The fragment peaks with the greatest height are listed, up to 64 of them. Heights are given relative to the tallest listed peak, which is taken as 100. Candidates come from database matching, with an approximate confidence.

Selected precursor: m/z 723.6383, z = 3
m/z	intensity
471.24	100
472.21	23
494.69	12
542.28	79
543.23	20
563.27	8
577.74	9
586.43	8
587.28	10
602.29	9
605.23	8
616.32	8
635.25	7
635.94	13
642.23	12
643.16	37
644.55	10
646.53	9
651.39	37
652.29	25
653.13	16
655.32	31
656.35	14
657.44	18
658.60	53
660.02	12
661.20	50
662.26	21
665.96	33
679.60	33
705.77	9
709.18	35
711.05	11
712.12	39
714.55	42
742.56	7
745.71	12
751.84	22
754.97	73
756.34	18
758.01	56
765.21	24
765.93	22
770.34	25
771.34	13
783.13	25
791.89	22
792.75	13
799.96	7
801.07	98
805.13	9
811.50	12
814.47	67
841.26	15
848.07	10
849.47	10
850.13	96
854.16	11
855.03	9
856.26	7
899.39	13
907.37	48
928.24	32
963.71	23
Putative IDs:
- RHS(+79.97)SLPTES(+79.97)DEDIAPAQR, probability 40%
- RHS(+79.97)S(+79.97)LPTESDEDIAPAQR, probability 25%
- RHSSLPT(+79.97)ES(+79.97)DEDIAPAQR, probability 10%
- RHSS(+79.97)LPTES(+79.97)DEDIAPAQR, probability 10%
- anything else, probability 15%
These differ only in where the modification sits.
Protein: AP-3 complex subunit delta-1 (Ap3d1, O54774)
Residues: 752-769
Species: Mus musculus
Interpreted peaks for the leading candidate: y4 at 471.24; y5 at 542.28; y6 at 655.32; y7 at 770.34; y8 at 899.39; y13++ at 754.97; y14++ at 811.50; b5 at 661.20; b8++ at 494.69; b10++ at 635.94; b12++ at 758.01; b13++ at 814.47; b14++ at 850.13; y12-H3PO4++ at 657.44; b5-H3PO4 at 563.27; b11-H3PO4++ at 651.39; b13-H3PO4++ at 765.21; b14-H3PO4++ at 801.07; y4 iso1 at 472.21; y5 iso1 at 543.23; y6 iso1 at 656.35; b5 iso1 at 662.26; y7 iso1 at 771.34

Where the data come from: Organism: Mus musculus. Sample conditions: strain: JAWS II; extract: TiO2 phosphopeptide enrichment. Data were collected on LTQ Orbitrap Elite. Fragments were measured at unit resolution, so match them within 0.5 m/z.